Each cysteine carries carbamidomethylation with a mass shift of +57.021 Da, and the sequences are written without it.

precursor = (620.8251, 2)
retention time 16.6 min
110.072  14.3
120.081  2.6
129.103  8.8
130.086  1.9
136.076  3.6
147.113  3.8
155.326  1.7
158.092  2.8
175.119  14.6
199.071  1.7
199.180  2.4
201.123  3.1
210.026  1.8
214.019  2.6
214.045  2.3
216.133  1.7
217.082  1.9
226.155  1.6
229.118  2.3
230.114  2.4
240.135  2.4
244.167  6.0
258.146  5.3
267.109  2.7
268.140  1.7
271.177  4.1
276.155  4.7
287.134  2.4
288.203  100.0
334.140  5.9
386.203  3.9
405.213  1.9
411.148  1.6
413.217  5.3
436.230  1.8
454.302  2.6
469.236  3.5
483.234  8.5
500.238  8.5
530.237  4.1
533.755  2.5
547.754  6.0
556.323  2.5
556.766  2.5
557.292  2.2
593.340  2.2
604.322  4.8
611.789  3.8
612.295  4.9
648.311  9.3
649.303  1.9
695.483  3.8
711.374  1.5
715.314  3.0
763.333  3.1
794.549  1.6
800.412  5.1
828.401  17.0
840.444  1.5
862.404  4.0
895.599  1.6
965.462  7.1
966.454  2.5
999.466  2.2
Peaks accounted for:
175.119  y(1)+
436.230  y(3)+
648.311  y(5)+
763.333  y(6)+
862.404  y(7)+
999.466  y(8)+
500.238  y(8)++
593.340  b(5)+
158.092  y(1)-NH3+
110.072  immonium H
120.081  immonium F
Peptide: KLHVDPDNFR (0.99)
Share of listed intensity explained: 19%
Bond coverage: 6 of 9
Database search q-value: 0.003
Precursor neutral mass: 1239.636 Da
Cleavage: one end was not made by the enzyme

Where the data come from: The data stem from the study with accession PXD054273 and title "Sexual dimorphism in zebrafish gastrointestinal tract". The specimen is from Danio rerio. Sample conditions: material: gastrointestinal tract. Proteins were proteolysed with trypsin. The measurements used Q Exactive HF as the mass spectrometer and HCD for fragmentation.